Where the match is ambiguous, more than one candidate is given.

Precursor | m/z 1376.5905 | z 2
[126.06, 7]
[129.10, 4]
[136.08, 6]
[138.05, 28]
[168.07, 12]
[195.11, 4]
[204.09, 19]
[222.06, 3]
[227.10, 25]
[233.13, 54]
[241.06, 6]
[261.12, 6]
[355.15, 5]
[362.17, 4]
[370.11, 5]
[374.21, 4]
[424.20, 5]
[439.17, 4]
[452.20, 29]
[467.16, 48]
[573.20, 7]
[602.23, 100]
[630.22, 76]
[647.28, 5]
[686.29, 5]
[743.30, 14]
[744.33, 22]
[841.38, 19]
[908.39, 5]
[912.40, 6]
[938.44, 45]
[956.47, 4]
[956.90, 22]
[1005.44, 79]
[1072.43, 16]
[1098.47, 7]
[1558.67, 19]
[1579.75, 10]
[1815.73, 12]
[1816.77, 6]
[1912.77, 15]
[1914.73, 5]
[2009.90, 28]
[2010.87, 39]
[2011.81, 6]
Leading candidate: C[+39.9949]PEPYLPPPC[+57.0215]PPEHC[+57.0215]PPPPC[+57.0215]QDK
Estimated confidence: 75%
Observed mass: 2751.166 Da
Fragment ions: 647.28 = y5; 744.33 = y6; 841.38 = y7; 938.44 = y8; 1098.47 = y9; 1558.67 = y13; 1815.73 = y15; 908.39 = y15(2+); 956.90 = y16(2+); 2009.90 = y17; 1005.44 = y17(2+); 241.06 = b2; 370.11 = b3; 467.16 = b4; 630.22 = b5; 743.30 = b6; 129.10 = y1-H2O; 439.17 = a4; 602.23 = a5; 195.11 = internal-PP; 227.10 = internal-PE; 233.13 = internal-PY-CO; 261.12 = internal-PY; 374.21 = internal-PYL; 452.20 = internal-PPPC[+57.0215]; 136.08 = imm. Y

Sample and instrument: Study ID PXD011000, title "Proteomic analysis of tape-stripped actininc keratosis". Taxon: Homo sapiens. Experimental condition: material: skin stratum corneum (tape strip); clinical group: actinic keratosis lesion. The protease used was trypsin. Which instrument and fragmentation? Q Exactive and HCD.